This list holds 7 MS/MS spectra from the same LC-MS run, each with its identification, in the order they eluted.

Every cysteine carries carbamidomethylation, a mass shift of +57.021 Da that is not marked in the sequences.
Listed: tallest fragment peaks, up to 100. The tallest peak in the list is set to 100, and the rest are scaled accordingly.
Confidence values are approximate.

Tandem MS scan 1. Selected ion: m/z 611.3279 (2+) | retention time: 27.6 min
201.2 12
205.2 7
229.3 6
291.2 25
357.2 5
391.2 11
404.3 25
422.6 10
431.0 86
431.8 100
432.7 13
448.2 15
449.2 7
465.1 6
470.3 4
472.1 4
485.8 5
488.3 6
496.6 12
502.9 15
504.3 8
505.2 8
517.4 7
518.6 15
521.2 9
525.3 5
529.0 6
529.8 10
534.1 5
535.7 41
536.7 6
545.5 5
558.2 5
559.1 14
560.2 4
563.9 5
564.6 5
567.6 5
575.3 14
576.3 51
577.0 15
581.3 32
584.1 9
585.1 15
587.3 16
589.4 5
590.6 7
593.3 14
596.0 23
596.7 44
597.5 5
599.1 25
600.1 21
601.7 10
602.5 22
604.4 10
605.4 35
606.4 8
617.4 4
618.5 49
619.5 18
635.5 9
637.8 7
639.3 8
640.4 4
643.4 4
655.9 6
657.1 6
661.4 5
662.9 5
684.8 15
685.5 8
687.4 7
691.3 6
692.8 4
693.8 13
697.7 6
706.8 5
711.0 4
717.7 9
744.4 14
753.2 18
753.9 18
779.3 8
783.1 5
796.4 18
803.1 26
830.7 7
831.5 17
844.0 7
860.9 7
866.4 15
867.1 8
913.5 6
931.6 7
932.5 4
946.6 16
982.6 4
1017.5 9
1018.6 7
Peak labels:
mz,ion
291.2,y(3) +SGK
404.3,y(4) +I
517.4,y(5) +I
618.5,y(6) +T
831.5,y(8) +NV
946.6,y(9) +D
1017.5,y(10) +A
205.2,b(2) +FG
391.2,b(4) +AD
604.4,b(6) +NV
931.6,b(9) +TII
488.3,b(5)-NH3
587.3,b(6)-NH3
687.4,b(7)-H2O
913.5,b(9)-H2O
602.5,p-H2O^2
619.5,y(6) M+1
932.5,b(9) M+1
Candidate: FGADNVTIISGK, probability 0.99
Elemental formula: C54H88N14O18
Theoretical neutral mass: 1220.6401 Da

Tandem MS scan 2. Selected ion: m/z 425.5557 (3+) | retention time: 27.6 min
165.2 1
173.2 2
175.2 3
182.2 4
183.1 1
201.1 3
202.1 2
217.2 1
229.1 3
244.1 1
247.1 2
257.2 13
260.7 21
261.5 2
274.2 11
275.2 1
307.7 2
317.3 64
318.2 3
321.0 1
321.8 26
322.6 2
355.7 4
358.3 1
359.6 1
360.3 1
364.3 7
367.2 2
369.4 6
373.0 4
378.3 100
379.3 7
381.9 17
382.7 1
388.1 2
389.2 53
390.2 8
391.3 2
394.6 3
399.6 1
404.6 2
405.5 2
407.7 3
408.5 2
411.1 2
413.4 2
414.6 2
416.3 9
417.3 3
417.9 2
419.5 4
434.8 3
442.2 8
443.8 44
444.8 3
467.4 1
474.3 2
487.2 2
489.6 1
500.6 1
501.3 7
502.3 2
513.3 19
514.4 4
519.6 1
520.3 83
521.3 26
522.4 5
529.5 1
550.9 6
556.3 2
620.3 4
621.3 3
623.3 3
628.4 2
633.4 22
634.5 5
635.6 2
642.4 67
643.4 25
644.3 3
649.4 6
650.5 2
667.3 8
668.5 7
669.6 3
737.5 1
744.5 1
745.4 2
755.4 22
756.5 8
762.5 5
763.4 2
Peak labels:
mz,ion
175.2,y(1) +R
274.2,y(2) +V
389.2,y(3) +D
520.3,y(4) +M
260.7,y(4)^2
633.4,y(5) +I
317.3,y(5)^2
762.5,y(6) +E
381.9,y(6)^2
442.2,b(4)
513.3,b(5) +A
642.4,b(6) +E
321.8,b(6)^2
755.4,b(7) +I
378.3,b(7)^2
443.8,b(8)^2 +M
501.3,b(9)^2 +D
257.2,b(5)^2 or y(2)-NH3
390.2,y(3) M+1
514.4,b(5) M+1
521.3,y(4) M+1
634.5,y(5) M+1
643.4,b(6) M+1
756.5,b(7) M+1
763.4,y(6) M+1
Candidate: RGDIAEIMDVR, probability 0.99
Elemental formula: C52H91N17O18S
Theoretical neutral mass: 1273.6449 Da

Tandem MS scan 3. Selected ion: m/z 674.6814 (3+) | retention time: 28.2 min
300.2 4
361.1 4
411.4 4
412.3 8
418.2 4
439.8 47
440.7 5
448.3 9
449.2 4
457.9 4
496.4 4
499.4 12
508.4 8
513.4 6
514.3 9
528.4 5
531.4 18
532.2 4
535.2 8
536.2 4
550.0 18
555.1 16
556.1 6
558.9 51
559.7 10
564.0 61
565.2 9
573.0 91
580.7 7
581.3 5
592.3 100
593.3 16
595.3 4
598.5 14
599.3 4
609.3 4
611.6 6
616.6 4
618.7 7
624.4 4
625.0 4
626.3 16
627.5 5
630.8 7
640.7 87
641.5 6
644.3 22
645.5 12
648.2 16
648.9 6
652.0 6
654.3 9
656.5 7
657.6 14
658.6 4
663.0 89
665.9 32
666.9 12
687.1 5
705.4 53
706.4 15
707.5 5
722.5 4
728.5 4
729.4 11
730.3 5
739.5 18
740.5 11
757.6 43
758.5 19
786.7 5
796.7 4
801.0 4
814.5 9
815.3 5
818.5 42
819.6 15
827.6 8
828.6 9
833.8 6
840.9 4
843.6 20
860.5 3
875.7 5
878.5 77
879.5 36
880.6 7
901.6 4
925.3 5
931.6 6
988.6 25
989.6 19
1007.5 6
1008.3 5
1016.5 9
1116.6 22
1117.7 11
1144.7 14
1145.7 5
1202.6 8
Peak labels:
mz,ion
878.5,y(8)
439.8,y(8)^2
1007.5,y(9) +E
555.1,y(10)^2 +T
598.5,y(11)^2 +S
648.2,y(12)^2 +V
728.5,b(6)
827.6,b(7) +V
1144.7,b(10) +STE
573.0,b(10)^2
729.4,b(13)^2 +PTD
860.5,y(8)-H2O
499.4,b(9)-H2O^2
564.0,b(10)-H2O^2
663.0,b(12)-H2O^2
508.4,y(4) or b(9)^2
879.5,y(8) M+1
1145.7,b(10) M+1
Candidate: VRPEFVVSTEPTDGGIYR, probability 0.90
Elemental formula: C90H140N24O29
Theoretical neutral mass: 2021.0218 Da

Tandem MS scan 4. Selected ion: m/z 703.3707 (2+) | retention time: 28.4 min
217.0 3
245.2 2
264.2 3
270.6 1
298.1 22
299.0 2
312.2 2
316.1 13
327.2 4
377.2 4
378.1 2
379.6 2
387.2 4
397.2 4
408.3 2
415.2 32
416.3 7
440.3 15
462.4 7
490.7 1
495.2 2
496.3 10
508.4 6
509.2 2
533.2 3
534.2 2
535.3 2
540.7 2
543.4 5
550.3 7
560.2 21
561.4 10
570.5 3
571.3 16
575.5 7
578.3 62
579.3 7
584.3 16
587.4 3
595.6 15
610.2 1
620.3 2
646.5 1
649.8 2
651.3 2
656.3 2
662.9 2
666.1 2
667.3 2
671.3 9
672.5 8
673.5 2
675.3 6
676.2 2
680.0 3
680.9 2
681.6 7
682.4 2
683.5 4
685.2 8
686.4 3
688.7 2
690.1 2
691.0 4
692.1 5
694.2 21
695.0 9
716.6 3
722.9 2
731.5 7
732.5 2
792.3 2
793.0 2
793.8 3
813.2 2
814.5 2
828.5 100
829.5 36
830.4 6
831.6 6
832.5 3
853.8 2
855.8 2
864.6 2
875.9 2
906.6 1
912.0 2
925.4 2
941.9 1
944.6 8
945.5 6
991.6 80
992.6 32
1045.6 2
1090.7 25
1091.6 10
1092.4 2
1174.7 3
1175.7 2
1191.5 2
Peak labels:
mz,ion
462.4,y(4)
731.5,y(7) +GVI
828.5,y(8) +P
991.6,y(9) +Y
496.3,y(9)^2
1090.7,y(10) +V
595.6,y(11)^2 +V
217.0,b(2) +DT
316.1,b(3) +V
415.2,b(4) +V
578.3,b(5) +Y
675.3,b(6) +P
831.6,b(8) +GV
944.6,b(9) +I
1174.7,b(11) +TE
298.1,b(3)-H2O
397.2,b(4)-H2O
560.2,b(5)-H2O
387.2,a(4)
550.3,a(5)
694.2,p-H2O^2
416.3,b(4) M+1
561.4,b(5)-H2O M+1
579.3,b(5) M+1
676.2,b(6) M+1
829.5,y(8) M+1
832.5,b(8) M+1
992.6,y(9) M+1
1091.6,y(10) M+1
1175.7,b(11) M+1
Candidate: DTVVYPGVITEGR, probability 0.99
Elemental formula: C62H100N16O21
Theoretical neutral mass: 1404.7249 Da

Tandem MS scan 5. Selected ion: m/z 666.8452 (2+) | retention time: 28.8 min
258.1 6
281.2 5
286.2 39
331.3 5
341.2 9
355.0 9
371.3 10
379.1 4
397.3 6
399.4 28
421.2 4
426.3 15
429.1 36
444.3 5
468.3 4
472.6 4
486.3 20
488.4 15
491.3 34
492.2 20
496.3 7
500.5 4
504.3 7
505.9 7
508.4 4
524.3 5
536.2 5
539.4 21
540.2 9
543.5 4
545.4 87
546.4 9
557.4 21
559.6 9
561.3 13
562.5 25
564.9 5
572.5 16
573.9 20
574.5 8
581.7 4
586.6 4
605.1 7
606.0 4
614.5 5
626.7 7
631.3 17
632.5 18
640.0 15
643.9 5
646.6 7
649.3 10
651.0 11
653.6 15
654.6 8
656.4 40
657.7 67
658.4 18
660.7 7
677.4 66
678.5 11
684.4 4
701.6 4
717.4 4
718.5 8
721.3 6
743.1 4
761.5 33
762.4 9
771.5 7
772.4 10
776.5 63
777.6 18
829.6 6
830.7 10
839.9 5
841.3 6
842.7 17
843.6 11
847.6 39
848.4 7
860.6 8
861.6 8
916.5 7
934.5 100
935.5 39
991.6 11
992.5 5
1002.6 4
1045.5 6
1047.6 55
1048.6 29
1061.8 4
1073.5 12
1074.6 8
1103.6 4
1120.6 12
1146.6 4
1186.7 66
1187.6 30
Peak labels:
mz,ion
331.3,y(3) +ALK
491.3,y(4) +C
562.5,y(5) +A
677.4,y(6) +D
776.5,y(7) +V
847.6,y(8) +A
934.5,y(9) +S
1047.6,y(10) +I
524.3,y(10)^2
1146.6,y(11) +V
573.9,y(11)^2
286.2,b(3) +DAV
399.4,b(4) +I
486.3,b(5) +S
557.4,b(6) +A
656.4,b(7) +V
771.5,b(8) +D
1002.6,b(10) +AC
1073.5,b(11) +A
1186.7,b(12) +L
545.4,y(5)-NH3
829.6,y(8)-H2O
916.5,y(9)-H2O
468.3,b(5)-H2O
539.4,b(6)-H2O
258.1,a(3)
371.3,a(4)
1045.5,a(11)
657.7,p-H2O^2
540.2,b(6)-H2O M+1
546.4,y(5)-NH3 M+1
678.5,y(6) M+1
777.6,y(7) M+1
848.4,y(8) M+1
935.5,y(9) M+1
1048.6,y(10) M+1
1074.6,b(11) M+1
1187.6,b(12) M+1
Candidate: DAVISAVDACALK, probability 0.99
Elemental formula: C56H97N15O20S
Theoretical neutral mass: 1331.6755 Da

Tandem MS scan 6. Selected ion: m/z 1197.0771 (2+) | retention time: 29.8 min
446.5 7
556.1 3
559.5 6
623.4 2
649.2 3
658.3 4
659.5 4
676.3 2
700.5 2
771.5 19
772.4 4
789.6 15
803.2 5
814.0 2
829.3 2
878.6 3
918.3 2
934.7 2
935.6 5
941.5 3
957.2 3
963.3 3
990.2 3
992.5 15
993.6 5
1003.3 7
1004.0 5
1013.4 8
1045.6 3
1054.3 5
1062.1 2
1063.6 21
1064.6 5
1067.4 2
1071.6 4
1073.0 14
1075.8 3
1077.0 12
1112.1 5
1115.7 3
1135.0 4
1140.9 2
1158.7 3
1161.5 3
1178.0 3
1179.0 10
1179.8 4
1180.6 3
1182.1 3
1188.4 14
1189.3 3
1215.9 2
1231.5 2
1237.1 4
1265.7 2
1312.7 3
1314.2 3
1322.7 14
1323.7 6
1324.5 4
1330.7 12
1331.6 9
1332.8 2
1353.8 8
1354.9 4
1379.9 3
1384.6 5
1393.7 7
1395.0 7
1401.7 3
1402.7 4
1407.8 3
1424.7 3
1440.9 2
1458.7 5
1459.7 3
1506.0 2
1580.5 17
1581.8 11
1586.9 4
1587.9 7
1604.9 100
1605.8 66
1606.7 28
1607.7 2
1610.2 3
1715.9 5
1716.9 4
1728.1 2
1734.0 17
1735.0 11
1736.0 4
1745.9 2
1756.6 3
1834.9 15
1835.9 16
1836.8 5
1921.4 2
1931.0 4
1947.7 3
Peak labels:
mz,ion
878.6,y(8)
935.6,y(9) +G
992.5,y(10) +G
1063.6,y(11) +A
1265.7,y(13) +SD
1322.7,y(14) +G
1393.7,y(15) +A
1604.9,y(17) +PN
1734.0,y(18) +E
1834.9,y(19) +T
1077.0,y(22)^2 +FGL
1112.1,y(23)^2 +A
559.5,b(6)
789.6,b(8) +TE
1071.6,b(11) +PNA
1330.7,b(14) +GSD
1401.7,b(15) +A
1745.9,b(19)
1045.6,y(11)-H2O
1586.9,y(17)-H2O
1587.9,y(17)-NH3
1715.9,y(18)-H2O
771.5,b(8)-H2O
1312.7,b(14)-H2O
1188.4,p-H2O^2
772.4,b(8)-H2O M+1
993.6,y(10) M+1
1064.6,y(11) M+1
1323.7,y(14) M+1
1331.6,b(14) M+1
1605.8,y(17) M+1
1735.0,y(18) M+1
1835.9,y(19) M+1
Candidate: IGAFGLTEPNAGSDAGGTETTAIDK, probability 0.99
Elemental formula: C101H161N27O40
Theoretical neutral mass: 2392.1394 Da

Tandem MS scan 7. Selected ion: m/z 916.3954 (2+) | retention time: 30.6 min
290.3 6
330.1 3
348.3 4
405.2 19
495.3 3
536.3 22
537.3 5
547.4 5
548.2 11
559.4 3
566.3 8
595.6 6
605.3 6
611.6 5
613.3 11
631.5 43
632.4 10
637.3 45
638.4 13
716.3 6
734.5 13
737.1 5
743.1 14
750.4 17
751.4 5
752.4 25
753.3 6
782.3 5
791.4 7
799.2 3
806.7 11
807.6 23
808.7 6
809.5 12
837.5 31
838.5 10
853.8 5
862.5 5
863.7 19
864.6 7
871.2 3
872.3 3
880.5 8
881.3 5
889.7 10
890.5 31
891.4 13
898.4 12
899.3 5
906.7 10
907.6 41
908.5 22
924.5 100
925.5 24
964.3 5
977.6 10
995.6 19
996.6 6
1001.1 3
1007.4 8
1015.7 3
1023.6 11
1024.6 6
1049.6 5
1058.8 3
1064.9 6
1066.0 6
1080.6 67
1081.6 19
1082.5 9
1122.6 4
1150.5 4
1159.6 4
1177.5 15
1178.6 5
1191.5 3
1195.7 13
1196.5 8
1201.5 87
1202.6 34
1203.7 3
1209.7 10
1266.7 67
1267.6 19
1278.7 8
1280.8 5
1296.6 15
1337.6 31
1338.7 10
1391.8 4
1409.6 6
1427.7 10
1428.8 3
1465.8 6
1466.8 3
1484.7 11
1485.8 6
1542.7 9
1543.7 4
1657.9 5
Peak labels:
mz,ion
290.3,y(2) +DR
405.2,y(3) +D
536.3,y(4) +M
637.3,y(5) +T
750.4,y(6) +L
837.5,y(7) +S
924.5,y(8) +S
1023.6,y(9) +V
1080.6,y(10) +G
1209.7,y(11) +E
1266.7,y(12) +G
1337.6,y(13) +A
1484.7,y(14) +F
743.1,y(14)^2
807.6,y(15)^2 +E
348.3,b(3) +SME
495.3,b(4) +F
566.3,b(5) +A
752.4,b(7) +GE
809.5,b(8) +G
995.6,b(10) +VS
1082.5,b(11) +S
1195.7,b(12) +L
1296.6,b(13) +T
1427.7,b(14) +M
1542.7,b(15) +D
548.2,b(5)-H2O
605.3,b(6)-H2O
734.5,b(7)-H2O
791.4,b(8)-H2O
890.5,b(9)-H2O
977.6,b(10)-H2O
1177.5,b(12)-H2O
1278.7,b(13)-H2O
1409.6,b(14)-H2O
880.5,a(9)
907.6,p-H2O^2
537.3,y(4) M+1
638.4,y(5) M+1
751.4,y(6) M+1
753.3,b(7) M+1
838.5,y(7) M+1
891.4,b(9)-H2O M+1
925.5,y(8) M+1
996.6,b(10) M+1
1024.6,y(9) M+1
1081.6,y(10) M+1
1178.6,b(12)-H2O M+1
1196.5,b(12) M+1
1267.6,y(12) M+1
1338.7,y(13) M+1
1428.8,b(14) M+1
1485.8,y(14) M+1
1543.7,b(15) M+1
Candidate: SMEFAGEGVSSLTMDDR, probability 0.99
Elemental formula: C74H118N20O30S2
Theoretical neutral mass: 1830.7764 Da

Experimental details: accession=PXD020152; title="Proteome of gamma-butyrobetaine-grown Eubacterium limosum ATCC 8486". This one is from Eubacterium limosum. Cells lysed (RIPA, urea/thiourea), TCA precipitated, reduced, alkylated, trypsin digested; online 2D LC (high-pH C18 in 8 fractions, then low-pH C18) on Orbitrap Fusion, data-dependent MS/MS. The sample: strain: ATCC 8486; genome: CP019962.1; material: cells; treatment: gamma-butyrobetaine as growth substrate; dose: 50 mM; medium: defined anaerobic low salt medium. The proteins were cleaved with trypsin. The spectra were recorded on Orbitrap Fusion. Fragment masses are of low resolution, good to about 0.5 m/z.